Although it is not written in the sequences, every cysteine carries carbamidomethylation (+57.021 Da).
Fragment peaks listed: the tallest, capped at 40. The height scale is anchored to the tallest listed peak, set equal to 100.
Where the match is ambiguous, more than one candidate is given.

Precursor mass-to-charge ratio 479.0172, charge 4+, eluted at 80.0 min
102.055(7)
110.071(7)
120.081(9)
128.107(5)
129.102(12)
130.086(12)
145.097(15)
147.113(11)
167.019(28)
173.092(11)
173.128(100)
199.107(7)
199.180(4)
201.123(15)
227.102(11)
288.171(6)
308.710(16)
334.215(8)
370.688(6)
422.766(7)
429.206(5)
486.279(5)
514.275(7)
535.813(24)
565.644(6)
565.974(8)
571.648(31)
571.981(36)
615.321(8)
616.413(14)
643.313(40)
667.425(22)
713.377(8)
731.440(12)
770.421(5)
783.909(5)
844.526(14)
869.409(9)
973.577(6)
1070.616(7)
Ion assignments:
m/z 147.113: y1
m/z 616.413: y5
m/z 308.710: y5++
m/z 731.440: y6
m/z 844.526: y7
m/z 422.766: y7++
m/z 1070.616: y9
m/z 535.813: y9++
m/z 571.648: y15+++
m/z 201.123: b2
m/z 783.909: b14++
m/z 129.102: y1-H2O
m/z 130.086: y1-NH3
m/z 173.128: a2
m/z 199.107: internal EP-CO
m/z 227.102: internal EP
m/z 102.055: immonium E
m/z 571.981: y15+++ isotope
Call: SLGTRQAEPELDLRSIK, 99%
Modifications: none
Precursor error: +1.0 ppm
Intensity explained: 60%
Protein's organism: Homo sapiens
Precursor neutral mass: 1912.040 Da
Residues the ladder does not order: S1-L2, G3-E8, P9-E10, L13-R14, S15-I16

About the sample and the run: The specimen is from Homo sapiens. For these spectra the fragmentation method was HCD.